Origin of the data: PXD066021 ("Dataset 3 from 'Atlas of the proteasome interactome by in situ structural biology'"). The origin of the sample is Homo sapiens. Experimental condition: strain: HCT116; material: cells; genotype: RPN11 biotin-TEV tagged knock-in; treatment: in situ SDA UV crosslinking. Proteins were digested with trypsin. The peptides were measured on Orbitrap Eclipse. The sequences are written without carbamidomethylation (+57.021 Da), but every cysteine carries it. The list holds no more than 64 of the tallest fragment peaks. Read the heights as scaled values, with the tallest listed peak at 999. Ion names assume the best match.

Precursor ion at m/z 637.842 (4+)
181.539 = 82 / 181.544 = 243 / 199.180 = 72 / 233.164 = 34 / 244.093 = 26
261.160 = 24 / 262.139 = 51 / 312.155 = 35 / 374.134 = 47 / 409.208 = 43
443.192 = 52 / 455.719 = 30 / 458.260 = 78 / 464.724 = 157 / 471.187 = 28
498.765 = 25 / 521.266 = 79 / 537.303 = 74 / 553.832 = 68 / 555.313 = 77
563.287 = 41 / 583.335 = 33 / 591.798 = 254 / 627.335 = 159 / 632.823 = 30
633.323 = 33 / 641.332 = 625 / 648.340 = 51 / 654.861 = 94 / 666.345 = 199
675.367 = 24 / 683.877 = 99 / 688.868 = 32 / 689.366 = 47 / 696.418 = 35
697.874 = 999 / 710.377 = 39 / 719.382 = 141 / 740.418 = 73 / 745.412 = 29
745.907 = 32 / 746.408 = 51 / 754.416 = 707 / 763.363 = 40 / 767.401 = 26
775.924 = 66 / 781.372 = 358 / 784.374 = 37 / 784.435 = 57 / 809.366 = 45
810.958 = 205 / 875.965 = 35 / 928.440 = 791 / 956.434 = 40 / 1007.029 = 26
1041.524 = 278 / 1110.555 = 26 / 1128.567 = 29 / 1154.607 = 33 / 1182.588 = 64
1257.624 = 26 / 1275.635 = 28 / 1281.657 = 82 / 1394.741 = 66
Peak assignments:
697.874: b_13 2+
928.440: y_8
754.416: b_14 2+
641.332: b_12 2+
781.372: y_7
1041.524: y_9
591.798: b_11 2+
810.958: b_15 2+
666.345: y_6
464.724: y_8 2+
683.877: y_12 2+
1281.657: b_12
521.266: y_9 2+
458.260: y_4
555.313: y_5
537.303: y_5-H2O
1394.741: b_13
1182.588: b_11
746.408: b_14-NH3 2+ M+1
262.139: y_2
648.340: y_6-H2O
689.366: b_13-NH3 2+
374.134: internal FDE[Dehydrated]
409.208: internal PPVD
563.287: b_10 2+
763.363: y_7-H2O
312.155: internal PVD
696.418: b_6
233.164: internal IF-CO
633.323: b_12-NH3 2+ M+1
583.335: b_5
1154.607: y_10
688.868: b_13-H2O 2+
745.907: b_14-NH3 2+
632.823: b_12-NH3 2+
455.719: y_8-H2O 2+
745.412: b_14-H2O 2+
471.187: internal FDE[Dehydrated]P
244.093: internal DQ
498.765: b_9 2+
261.160: internal IF
675.367: y_12-NH3 2+
Proposed sequence: KFHGILDQGEGVLIIFDE[Dehydrated]PPVDK
Match probability: 85%
PTMs: dehydration on E18; Molecular formula: C119H182N28O34; Theoretical neutral mass: 2547.3373 Da; Cleavages seen: 14 of 22; Protein's organism: Homo sapiens; Neutral mass: 2547.339 Da